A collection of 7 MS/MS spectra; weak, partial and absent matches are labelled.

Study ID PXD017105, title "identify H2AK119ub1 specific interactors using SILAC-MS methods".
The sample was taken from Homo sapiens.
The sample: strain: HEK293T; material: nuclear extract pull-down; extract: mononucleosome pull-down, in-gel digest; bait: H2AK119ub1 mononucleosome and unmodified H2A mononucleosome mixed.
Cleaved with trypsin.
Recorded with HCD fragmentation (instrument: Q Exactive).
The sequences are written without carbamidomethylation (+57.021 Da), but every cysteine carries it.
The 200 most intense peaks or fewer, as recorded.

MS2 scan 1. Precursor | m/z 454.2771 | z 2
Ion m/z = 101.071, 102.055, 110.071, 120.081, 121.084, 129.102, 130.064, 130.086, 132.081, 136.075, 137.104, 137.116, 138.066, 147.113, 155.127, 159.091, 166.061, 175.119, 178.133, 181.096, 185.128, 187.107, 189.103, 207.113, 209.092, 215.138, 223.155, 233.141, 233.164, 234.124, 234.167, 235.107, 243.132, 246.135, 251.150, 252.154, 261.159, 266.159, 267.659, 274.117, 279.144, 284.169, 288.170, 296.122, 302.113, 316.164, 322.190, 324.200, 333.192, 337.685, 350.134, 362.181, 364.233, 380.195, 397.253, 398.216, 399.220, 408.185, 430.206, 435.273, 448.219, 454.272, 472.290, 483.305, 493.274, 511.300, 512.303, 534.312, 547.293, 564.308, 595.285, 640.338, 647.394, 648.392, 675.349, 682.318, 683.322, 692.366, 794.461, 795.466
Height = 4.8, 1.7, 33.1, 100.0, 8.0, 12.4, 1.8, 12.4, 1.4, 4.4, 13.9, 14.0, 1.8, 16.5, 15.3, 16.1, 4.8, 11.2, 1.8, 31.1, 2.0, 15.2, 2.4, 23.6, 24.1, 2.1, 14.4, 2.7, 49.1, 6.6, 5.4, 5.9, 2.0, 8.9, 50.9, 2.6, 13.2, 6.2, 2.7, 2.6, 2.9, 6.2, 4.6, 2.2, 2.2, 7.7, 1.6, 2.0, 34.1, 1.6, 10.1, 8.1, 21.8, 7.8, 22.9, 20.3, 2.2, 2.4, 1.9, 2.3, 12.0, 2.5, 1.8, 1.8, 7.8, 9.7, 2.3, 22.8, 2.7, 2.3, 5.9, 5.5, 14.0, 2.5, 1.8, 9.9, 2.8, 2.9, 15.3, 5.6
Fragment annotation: 155.127 y1; 284.169 y2; 397.253 y3; 534.312 y4; 267.659 y4^2+; 647.394 y5; 324.200 y5^2+; 794.461 y6; 261.159 b2; 511.300 b4; 137.116 y1-18; 266.159 y2-18; 233.164 a2; 483.305 a4; 362.181 int(HLE-18); 364.233 int(LHL); 380.195 int(HLE); 398.216 int(FLH); 493.274 int(LHLE); 102.055 E immonium; 110.071 H immonium; 120.081 F immonium; 121.084 F immonium M+1; 234.167 a2 M+1; 399.220 int(FLH) M+1; 512.303 b4 M+1; 648.392 y5 M+1; 795.466 y6 M+1
Rank 1: LFLHLEK(+8.01)
Assignment confidence: 99%
Modifications: a heavy SILAC label on K7 | Cleavages seen: 6 of 6

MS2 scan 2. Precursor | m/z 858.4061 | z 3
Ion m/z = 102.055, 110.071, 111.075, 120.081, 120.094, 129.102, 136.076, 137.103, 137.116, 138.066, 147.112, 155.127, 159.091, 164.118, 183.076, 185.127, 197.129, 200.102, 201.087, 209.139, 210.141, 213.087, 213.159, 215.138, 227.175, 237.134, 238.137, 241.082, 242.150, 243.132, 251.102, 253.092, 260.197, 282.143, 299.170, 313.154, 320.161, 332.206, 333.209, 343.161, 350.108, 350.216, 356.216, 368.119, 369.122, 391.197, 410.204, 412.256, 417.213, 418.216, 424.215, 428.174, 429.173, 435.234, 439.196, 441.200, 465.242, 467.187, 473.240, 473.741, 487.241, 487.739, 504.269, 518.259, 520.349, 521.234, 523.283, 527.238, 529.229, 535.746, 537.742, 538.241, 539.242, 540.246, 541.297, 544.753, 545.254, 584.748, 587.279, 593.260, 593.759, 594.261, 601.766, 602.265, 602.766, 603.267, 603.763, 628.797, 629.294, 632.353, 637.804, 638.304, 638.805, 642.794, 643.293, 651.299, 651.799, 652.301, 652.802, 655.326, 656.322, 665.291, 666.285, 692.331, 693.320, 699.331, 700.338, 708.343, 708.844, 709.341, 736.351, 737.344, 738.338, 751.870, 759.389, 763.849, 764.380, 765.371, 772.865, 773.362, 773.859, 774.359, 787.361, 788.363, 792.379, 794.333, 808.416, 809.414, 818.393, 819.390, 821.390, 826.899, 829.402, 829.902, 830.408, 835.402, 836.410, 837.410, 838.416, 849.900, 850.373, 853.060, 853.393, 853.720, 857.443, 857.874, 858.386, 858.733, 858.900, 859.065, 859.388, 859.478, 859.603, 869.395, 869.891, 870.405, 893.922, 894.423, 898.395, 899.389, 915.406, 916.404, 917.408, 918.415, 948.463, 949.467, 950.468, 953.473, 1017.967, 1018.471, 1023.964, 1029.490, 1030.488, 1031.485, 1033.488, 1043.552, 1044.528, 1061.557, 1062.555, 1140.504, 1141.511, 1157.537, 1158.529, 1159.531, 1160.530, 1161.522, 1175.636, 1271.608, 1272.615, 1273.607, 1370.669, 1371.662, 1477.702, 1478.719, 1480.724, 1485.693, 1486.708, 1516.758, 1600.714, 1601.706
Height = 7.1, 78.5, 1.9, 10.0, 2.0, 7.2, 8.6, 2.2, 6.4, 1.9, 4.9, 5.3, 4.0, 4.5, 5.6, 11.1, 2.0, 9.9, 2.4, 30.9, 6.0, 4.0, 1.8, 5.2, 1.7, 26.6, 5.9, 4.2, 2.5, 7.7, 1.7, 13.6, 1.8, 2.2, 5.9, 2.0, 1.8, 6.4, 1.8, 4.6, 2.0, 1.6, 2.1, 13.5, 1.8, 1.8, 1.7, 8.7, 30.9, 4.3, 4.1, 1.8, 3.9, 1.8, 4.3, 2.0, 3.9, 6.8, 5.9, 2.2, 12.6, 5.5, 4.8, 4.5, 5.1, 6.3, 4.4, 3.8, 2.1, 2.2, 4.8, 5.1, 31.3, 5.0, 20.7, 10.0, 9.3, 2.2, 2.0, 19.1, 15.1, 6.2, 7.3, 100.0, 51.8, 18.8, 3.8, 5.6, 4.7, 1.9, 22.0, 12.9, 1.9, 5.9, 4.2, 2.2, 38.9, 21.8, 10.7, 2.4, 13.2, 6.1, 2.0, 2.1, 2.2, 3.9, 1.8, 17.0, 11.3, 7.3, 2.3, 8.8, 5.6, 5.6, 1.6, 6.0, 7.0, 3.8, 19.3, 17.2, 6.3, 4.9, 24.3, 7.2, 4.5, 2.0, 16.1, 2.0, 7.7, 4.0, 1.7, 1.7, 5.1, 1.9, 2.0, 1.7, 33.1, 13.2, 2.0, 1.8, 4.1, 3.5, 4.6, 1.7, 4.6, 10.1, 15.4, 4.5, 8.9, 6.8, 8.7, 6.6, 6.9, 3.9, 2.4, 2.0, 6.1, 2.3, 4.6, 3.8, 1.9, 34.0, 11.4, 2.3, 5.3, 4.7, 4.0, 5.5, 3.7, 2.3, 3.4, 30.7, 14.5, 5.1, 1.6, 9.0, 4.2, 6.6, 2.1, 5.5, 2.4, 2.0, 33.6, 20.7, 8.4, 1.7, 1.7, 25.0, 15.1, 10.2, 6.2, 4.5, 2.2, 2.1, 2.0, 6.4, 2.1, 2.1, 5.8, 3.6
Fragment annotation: 185.127 y1; 299.170 y2; 412.256 y3; 541.297 y4; 656.322 y5; 787.361 y6; 916.404 y7; 1029.490 y8; 1158.529 y9; 1271.608 y10; 1370.669 y11; 1485.693 y12; 1600.714 y13; 869.395 y14^2+; 1017.967 y17^2+; 424.215 b3; 539.242 b4; 737.344 b6; 836.410 b7; 487.241 b8^2+; 544.753 b9^2+; 602.265 b10^2+; 651.799 b11^2+; 708.343 b12^2+; 772.865 b13^2+; 829.402 b14^2+; 893.922 b15^2+; 282.143 y2-17; 523.283 y4-18; 898.395 y7-18; 1140.504 y9-18; 241.082 b2-17; 521.234 b4-18; 818.393 b7-18; 535.746 b9-18^2+; 593.260 b10-18^2+; 642.794 b11-18^2+; 699.331 b12-18^2+; 763.849 b13-18^2+; 102.055 a1; 808.416 a7; 209.139 int(VH-28); 213.087 int(DP); 213.159 int(VL); 215.138 int(LE-28); 237.134 int(VH); 243.132 int(LE); 253.092 int(HD); 356.216 int(LEL); 368.119 int(HDD); 410.204 int(QR(+10.01)D); 435.234 int(PTVH); 467.187 int(VHDD); 665.291 int(PTVHDD); 110.071 H immonium; 111.075 H immonium M+1; 210.141 int(VH-28) M+1; 238.137 int(VH) M+1; 369.122 int(HDD) M+1; 487.739 b8^2+ M+1; 540.246 b4 M+1; 545.254 b9^2+ M+1; 593.759 b10-18^2+ M+1; 594.261 b10-18^2+ M+2; 602.766 b10^2+ M+1; 603.267 b10^2+ M+2; 603.763 b10^2+ M+3; 643.293 b11-18^2+ M+1; 652.301 b11^2+ M+1; 652.802 b11^2+ M+2; 708.844 b12^2+ M+1; 709.341 b12^2+ M+2; 773.362 b13^2+ M+1; 773.859 b13^2+ M+2; 774.359 b13^2+ M+3; 788.363 y6 M+1; 809.414 a7 M+1; 819.390 b7-18 M+1; 829.902 b14^2+ M+1; 830.408 b14^2+ M+2; 837.410 b7 M+1; 838.416 b7 M+2; 869.891 y14^2+ M+1; 894.423 b15^2+ M+1; 917.408 y7 M+1; 918.415 y7 M+2; 1018.471 y17^2+ M+1; 1030.488 y8 M+1; 1031.485 y8 M+2; 1141.511 y9-18 M+1; 1159.531 y9 M+1; 1160.530 y9 M+2; 1272.615 y10 M+1; 1371.662 y11 M+1; 1486.708 y12 M+1; 1601.706 y13 M+1
Rank 1: EQR(+10.01)DPTVHDDVLELEMDELNR(+10.01)
Assignment confidence: 99%
Modifications: a heavy SILAC label on R3 and a heavy SILAC label on R21 | Cleavages seen: 17 of 20

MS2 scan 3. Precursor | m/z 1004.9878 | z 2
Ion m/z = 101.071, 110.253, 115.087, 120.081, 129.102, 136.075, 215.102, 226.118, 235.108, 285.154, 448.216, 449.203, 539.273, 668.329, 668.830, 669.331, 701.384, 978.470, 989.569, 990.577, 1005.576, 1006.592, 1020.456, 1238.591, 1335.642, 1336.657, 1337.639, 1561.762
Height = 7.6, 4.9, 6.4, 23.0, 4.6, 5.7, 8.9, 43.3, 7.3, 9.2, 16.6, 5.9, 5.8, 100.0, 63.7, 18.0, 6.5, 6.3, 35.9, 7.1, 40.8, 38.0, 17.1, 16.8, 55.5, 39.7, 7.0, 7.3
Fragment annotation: 701.384 y7; 978.470 y9; 1238.591 y11; 1335.642 y12; 668.329 y12^2+; 215.102 b2; 449.203 b4; 1561.762 b14-18; 226.118 int(PQ); 235.108 int(FS); 448.216 int(NYAV); 101.071 Q immonium; 120.081 F immonium; 136.075 Y immonium; 668.830 y12^2+ M+1; 669.331 y12^2+ M+2; 1336.657 y12 M+1
Rank 1: VDFSPQPPYNYAVTASSR(+10.01)
Assignment confidence: 90%
Modifications: a heavy SILAC label on R18 | Cleavages seen: 6 of 17

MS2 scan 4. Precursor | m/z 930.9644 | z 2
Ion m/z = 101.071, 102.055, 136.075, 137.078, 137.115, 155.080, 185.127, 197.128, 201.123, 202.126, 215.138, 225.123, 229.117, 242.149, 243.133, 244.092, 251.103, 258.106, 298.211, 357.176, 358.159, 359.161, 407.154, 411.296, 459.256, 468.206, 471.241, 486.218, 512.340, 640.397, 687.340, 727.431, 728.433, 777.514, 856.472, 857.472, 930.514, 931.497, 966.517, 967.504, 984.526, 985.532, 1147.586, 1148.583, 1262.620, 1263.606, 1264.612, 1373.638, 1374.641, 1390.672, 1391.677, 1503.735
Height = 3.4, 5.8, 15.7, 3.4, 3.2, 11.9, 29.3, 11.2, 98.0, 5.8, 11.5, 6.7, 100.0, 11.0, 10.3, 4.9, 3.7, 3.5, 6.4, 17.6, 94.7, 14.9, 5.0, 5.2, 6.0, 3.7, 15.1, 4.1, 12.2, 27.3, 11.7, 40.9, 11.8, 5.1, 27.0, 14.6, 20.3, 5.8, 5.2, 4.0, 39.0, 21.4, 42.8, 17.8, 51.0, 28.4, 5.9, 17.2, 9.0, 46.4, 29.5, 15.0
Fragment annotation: 185.127 y1; 298.211 y2; 411.296 y3; 512.340 y4; 640.397 y6; 727.431 y7; 856.472 y8; 984.526 y9; 1147.586 y10; 1262.620 y11; 1390.672 y12; 229.117 b2; 358.159 b3; 471.241 b4; 966.517 y9-18; 967.504 y9-17; 1373.638 y12-17; 201.123 a2; 197.128 int(TL-18); 215.138 int(TL); 225.123 int(LE-18); 242.149 int(IQ); 243.133 int(LE); 244.092 int(QD); 258.106 int(QE); 357.176 int(IQD); 407.154 int(QDY); 486.218 int(EIQD); 101.071 Q immonium; 102.055 E immonium; 136.075 Y immonium; 137.078 Y immonium M+1; 202.126 a2 M+1; 359.161 b3 M+1; 728.433 y7 M+1; 857.472 y8 M+1; 985.532 y9 M+1; 1148.583 y10 M+1; 1374.641 y12-17 M+1; 1391.677 y12 M+1
Rank 1: DLEIQDYQESGATLIR(+10.01)
Assignment confidence: 99%
Modifications: a heavy SILAC label on R16 | Cleavages seen: 13 of 15

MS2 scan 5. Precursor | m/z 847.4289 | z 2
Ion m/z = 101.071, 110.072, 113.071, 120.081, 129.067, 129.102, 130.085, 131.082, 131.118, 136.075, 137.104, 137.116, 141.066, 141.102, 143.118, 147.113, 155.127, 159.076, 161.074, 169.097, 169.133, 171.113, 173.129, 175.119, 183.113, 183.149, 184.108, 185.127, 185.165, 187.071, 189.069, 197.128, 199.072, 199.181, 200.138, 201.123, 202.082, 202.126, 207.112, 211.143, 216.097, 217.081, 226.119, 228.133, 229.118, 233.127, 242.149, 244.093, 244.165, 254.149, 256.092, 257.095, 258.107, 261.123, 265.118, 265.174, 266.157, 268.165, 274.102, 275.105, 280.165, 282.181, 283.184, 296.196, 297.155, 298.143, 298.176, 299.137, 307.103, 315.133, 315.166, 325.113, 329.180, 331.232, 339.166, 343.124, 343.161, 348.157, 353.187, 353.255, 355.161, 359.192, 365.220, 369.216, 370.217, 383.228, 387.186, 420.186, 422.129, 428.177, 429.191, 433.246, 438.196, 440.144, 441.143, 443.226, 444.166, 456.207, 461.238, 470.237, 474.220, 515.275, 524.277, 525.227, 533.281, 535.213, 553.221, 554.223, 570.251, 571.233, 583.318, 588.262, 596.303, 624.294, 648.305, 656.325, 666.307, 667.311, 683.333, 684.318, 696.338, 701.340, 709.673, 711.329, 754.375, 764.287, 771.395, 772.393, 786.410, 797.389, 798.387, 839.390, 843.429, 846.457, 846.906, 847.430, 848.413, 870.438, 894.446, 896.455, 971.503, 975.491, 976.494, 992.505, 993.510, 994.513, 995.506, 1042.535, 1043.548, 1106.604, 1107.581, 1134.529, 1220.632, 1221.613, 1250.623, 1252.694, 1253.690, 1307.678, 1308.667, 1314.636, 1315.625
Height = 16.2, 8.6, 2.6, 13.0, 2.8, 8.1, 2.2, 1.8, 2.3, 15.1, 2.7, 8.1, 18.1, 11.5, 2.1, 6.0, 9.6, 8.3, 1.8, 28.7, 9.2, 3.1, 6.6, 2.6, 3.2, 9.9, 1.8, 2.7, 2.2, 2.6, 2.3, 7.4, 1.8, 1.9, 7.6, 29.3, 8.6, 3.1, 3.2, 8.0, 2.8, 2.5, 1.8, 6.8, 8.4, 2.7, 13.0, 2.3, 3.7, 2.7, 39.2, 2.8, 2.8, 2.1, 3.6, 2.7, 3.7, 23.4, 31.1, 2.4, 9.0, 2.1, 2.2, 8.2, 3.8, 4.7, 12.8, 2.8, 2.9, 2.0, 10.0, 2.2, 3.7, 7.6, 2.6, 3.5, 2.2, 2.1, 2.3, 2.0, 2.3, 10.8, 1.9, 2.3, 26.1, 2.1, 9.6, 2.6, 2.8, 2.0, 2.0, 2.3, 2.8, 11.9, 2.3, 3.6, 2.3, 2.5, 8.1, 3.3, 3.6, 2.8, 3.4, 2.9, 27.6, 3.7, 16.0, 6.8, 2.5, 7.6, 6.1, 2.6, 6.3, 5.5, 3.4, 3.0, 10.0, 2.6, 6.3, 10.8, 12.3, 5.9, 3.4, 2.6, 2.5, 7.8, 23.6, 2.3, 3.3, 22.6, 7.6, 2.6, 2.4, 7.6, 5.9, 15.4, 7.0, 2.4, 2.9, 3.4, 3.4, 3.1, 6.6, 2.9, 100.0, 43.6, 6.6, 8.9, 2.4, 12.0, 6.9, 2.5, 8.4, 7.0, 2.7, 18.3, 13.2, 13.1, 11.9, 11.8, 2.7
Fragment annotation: 155.127 y1; 283.184 y2; 370.217 y3; 533.281 y4; 696.338 y5; 797.389 y6; 896.455 y7; 993.510 y8; 1106.604 y9; 1220.632 y10; 1307.678 y11; 159.076 b2; 274.102 b3; 387.186 b4; 474.220 b5; 588.262 b6; 701.340 b7; 137.116 y1-18; 265.174 y2-18; 266.157 y2-17; 353.187 y3-17; 515.275 y4-18; 975.491 y8-18; 976.494 y8-17; 141.066 b2-18; 256.092 b3-18; 456.207 b5-18; 570.251 b6-18; 571.233 b6-17; 683.333 b7-18; 684.318 b7-17; 131.082 a2; 359.192 a4; 847.430 precursor^2+; 169.133 int(PV-28); 173.129 int(LS-28); 183.113 int(LS-18); 183.149 int(LP-28); 197.128 int(PV); 199.072 int(TD-18); 200.138 int(NL-28); 201.123 int(LS); 202.082 int(SN); 211.143 int(LP); 216.097 int(SQ); 217.081 int(TD); 228.133 int(NL); 229.118 int(DL); 265.118 int(TY); 280.165 int(PVT-18); 297.155 int(LSN-18); 298.176 int(PVT); 315.166 int(LSN); 428.177 int(TYY); 461.238 int(PVTY); 711.329 int(PVTYYS); 101.071 Q immonium; 136.075 Y immonium; 202.126 int(LS) M+1; 257.095 b3-18 M+1; 275.105 b3 M+1; 798.387 y6 M+1; 994.513 y8 M+1
Rank 1: GTDLSNLPVTYYSQK(+8.01)
Assignment confidence: 99%
Modifications: a heavy SILAC label on K15 | Cleavages seen: 13 of 14

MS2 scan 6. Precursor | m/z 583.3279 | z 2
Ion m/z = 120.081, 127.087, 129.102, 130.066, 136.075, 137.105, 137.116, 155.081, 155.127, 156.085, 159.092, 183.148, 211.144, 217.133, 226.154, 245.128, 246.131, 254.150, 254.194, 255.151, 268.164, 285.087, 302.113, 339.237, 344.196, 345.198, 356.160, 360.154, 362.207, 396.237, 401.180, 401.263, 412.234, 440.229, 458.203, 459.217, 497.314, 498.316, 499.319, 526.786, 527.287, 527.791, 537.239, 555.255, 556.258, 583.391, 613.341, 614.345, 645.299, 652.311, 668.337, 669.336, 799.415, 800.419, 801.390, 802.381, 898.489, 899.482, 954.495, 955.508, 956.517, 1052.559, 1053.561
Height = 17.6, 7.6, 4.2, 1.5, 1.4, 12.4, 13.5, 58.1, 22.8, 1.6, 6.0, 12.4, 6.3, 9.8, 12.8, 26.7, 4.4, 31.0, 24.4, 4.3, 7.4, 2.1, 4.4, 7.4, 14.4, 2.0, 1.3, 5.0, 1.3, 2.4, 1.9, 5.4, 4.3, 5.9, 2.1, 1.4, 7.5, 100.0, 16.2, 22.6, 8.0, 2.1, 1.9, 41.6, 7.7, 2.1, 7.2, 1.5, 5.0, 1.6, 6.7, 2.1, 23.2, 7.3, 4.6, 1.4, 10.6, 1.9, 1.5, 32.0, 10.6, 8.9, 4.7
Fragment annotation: 155.127 y1; 254.194 y2; 401.263 y3; 498.316 y4; 613.341 y5; 799.415 y6; 898.489 y7; 955.508 y8; 1052.559 y9; 526.786 y9^2+; 211.144 b2; 268.164 b3; 668.337 b6; 137.116 y1-18; 183.148 a2; 127.087 int(PG-28); 155.081 int(PG); 217.133 int(PF-28); 245.128 int(PF); 254.150 int(PGV); 302.113 int(WD); 344.196 int(PFV); 360.154 int(DPF); 401.180 int(VWD); 440.229 int(PGVW); 458.203 int(GVWD); 555.255 int(PGVWD); 652.311 int(PGVWDP); 120.081 F immonium; 159.092 W immonium; 156.085 int(PG) M+1; 246.131 int(PF) M+1; 255.151 int(PGV) M+1; 345.198 int(PFV) M+1; 499.319 y4 M+1; 527.287 y9^2+ M+1; 527.791 y9^2+ M+2; 556.258 int(PGVWD) M+1; 614.345 y5 M+1; 669.336 b6 M+1; 800.419 y6 M+1; 956.517 y8 M+1; 1053.561 y9 M+1
Rank 1: IPGVWDPFVK(+8.01)
Assignment confidence: 99%
Modifications: a heavy SILAC label on K10 | Cleavages seen: 9 of 9

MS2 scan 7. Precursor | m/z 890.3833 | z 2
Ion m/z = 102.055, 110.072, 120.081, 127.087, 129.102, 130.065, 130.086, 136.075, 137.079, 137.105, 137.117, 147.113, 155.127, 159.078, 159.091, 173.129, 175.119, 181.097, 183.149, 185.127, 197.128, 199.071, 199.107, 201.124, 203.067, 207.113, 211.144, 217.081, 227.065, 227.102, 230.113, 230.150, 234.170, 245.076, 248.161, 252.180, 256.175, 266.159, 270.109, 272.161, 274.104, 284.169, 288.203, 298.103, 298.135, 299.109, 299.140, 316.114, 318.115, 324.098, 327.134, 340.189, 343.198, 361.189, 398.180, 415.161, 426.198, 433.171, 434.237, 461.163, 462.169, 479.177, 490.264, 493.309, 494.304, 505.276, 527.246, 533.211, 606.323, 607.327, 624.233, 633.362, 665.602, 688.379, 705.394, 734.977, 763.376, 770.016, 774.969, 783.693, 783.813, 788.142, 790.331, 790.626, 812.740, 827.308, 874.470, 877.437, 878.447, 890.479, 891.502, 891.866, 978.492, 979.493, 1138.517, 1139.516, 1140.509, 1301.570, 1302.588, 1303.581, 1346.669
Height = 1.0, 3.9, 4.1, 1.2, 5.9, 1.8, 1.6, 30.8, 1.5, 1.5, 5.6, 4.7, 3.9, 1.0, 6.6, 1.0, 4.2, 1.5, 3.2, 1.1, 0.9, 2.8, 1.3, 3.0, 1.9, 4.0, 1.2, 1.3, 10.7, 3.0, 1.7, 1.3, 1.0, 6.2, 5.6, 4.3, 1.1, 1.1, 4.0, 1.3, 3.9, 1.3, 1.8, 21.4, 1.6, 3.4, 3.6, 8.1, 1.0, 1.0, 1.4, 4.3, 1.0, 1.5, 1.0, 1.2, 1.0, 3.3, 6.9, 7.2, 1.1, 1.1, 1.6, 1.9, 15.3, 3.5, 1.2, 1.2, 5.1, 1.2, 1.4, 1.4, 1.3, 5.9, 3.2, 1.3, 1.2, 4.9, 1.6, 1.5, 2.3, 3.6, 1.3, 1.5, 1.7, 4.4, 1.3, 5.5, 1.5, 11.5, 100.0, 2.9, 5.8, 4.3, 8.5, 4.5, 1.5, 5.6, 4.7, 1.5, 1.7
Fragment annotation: 147.113 y1; 248.161 y2; 434.237 y3; 505.276 y4; 606.323 y5; 705.394 y6; 877.437 y8; 978.492 y9; 1138.517 y10; 1301.570 y11; 245.076 b2; 316.114 b3; 479.177 b4; 129.102 y1-18; 130.086 y1-17; 230.150 y2-18; 227.065 b2-18; 298.103 b3-18; 461.163 b4-18; 624.233 b5-18; 102.055 a1; 217.081 a2; 159.078 int(TG); 173.129 int(VT-28); 201.124 int(VT); 272.161 int(VTA); 274.104 int(TGD); 299.140 int(YY-28); 327.134 int(YY); 136.075 Y immonium; 159.091 W immonium; 137.079 Y immonium M+1; 299.109 b3-18 M+1; 462.169 b4-18 M+1; 607.327 y5 M+1; 878.447 y8 M+1; 979.493 y9 M+1; 1139.516 y10 M+1
Rank 1: (+42.01)-SDAYYCTGDVTAWTK
Assignment confidence: 70%